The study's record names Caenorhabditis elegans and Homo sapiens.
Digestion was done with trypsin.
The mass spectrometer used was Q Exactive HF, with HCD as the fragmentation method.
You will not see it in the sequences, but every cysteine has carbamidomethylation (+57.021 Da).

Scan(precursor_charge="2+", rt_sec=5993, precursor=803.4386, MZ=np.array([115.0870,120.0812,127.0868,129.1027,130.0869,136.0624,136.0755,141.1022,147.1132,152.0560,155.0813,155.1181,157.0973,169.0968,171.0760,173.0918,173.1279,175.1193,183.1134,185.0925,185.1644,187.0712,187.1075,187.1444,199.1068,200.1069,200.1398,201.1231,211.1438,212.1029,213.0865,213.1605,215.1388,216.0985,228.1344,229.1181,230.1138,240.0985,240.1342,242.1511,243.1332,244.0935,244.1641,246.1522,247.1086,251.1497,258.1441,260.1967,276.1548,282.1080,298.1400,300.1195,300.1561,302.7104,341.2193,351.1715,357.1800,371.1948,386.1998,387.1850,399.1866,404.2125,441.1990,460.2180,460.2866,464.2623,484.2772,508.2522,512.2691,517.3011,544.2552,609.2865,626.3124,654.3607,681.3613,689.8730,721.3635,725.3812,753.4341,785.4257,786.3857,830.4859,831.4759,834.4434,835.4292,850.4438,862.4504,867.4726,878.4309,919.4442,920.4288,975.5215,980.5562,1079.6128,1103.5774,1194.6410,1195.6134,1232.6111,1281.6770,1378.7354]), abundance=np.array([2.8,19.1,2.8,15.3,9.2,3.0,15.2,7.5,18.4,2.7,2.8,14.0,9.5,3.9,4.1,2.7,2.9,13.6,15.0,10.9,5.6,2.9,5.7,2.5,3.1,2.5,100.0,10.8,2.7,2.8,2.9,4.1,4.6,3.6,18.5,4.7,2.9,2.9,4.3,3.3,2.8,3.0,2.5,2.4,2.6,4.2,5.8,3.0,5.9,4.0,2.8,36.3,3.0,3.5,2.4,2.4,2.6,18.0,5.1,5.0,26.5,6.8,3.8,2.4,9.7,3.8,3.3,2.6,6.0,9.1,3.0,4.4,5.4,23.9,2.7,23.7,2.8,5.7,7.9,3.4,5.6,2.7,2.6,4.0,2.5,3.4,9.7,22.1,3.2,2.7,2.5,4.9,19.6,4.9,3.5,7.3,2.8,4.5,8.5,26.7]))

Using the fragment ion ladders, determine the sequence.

For the precursor at m/z 803.4386 in charge state 2+, the neutral mass is 1604.863 Da.

The y series is read from the C-terminus and starts from water plus a proton (19.018):
y1 147.1132: +128.0954 = K
y2 276.1548: +129.0416 = E
y3 404.2125: +128.0577 = Q
y4 517.3011: +113.0886 = L/I
y5 654.3607: +137.0596 = H
y6 753.4341: +99.0734 = V
y7 867.4726: +114.0385 = N
y8 980.5562: +113.0836 = L/I
y9 1079.6128: +99.0566 = V
y10 1194.6410: +115.0282 = D
y11 1281.6770: +87.0360 = S
y12 1378.7354: +97.0584 = P
The gap from the last y ion to the whole peptide (MH+) is 227.13, which corresponds to perhaps A + R, or L/I + N, or Q + V (order unknown)

b ladder, starting at 1.007 for a proton, read from the N-terminus:
b2 228.1344: +227.1271 = perhaps A + R, or L/I + N, or Q + V (order unknown)
b? 626.3124: +398.1780 = a gap, not read here

That gives {227.1271}PSDVLNVHLQEK; these steps do not settle the rest. Read L as L or I.

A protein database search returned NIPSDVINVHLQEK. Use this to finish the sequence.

The gap of 227.1271 is NI, calculated 227.127.
Whole peptide: calculated 1604.852 Da, measured 1604.863.

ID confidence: 99%
Ions assigned: 200.1398 = a2 | 300.1195 = int(PSD) | 1378.7354 = y12 | 399.1866 = int(PSDV) | 654.3607 = y5 | 689.8730 = y12(2+) | 867.4726 = y7 | 980.5562 = y8 | 228.1344 = b2 | 147.1132 = y1 | 371.1948 = int(LQE) | 129.1027 = y1-H2O | 185.0925 = int(PS) | 157.0973 = int(PS-CO) | 130.0869 = y1-NH3 | 517.3011 = y4 | 1281.6770 = y11 | 753.4341 = y6 | 1194.6410 = y10 | 404.2125 = y3 | 512.2691 = int(PSDVI) | 276.1548 = y2 | 258.1441 = y2-H2O | 185.1644 = int(VI-CO) | 626.3124 = b6 | 386.1998 = y3-H2O | 387.1850 = y3-NH3 | 1079.6128 = y9 | 609.2865 = b6-NH3 | 251.1497 = int(HL) | 213.1605 = int(VI) | 282.1080 = int(PSD-H2O) | 464.2623 = int(INVH) | 850.4438 = y7-NH3 | 242.1511 = int(LQ) | 721.3635 = b13-H2O(2+) | 211.1438 = int(IP) | 681.3613 = y12-NH3(2+) | 508.2522 = int(HLQE) | 835.4292 = b8-H2O